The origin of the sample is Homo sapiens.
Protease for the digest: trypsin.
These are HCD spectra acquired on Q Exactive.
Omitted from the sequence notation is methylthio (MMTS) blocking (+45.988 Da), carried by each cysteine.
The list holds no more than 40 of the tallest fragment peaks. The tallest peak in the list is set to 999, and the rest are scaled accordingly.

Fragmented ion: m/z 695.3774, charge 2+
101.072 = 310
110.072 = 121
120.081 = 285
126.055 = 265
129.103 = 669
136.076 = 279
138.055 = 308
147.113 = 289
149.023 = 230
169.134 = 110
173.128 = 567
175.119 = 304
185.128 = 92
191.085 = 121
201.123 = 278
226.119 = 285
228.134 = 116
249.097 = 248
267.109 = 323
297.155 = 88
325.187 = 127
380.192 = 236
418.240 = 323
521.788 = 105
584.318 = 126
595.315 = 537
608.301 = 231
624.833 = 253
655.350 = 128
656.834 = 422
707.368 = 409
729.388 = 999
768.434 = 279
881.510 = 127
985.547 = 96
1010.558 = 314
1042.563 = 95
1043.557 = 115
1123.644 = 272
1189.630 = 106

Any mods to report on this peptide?
No.

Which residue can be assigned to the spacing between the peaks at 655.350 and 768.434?
A difference of 113.084 is observed; it matches leucine or isoleucine (L/I), residue mass 113.084.

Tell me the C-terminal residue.
Arginine (R)

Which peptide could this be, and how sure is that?
EHIEIIAPSPQR
Probability correct: 99%

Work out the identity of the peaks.
mz,ion
175.119,y1
584.318,y5
655.350,y6
768.434,y7
881.510,y8
1010.558,y9
1123.644,y10
267.109,b2
380.192,b3
249.097,b2-H2O
101.072,imm(Q)
110.072,imm(H)

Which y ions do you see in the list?
y1, y5, y6, y7, y8, y9 and y10.

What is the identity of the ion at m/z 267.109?
You are looking at b2 at m/z 267.109, which corresponds to the first 2 residues (EH), charge 1+.

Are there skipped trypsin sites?
None present.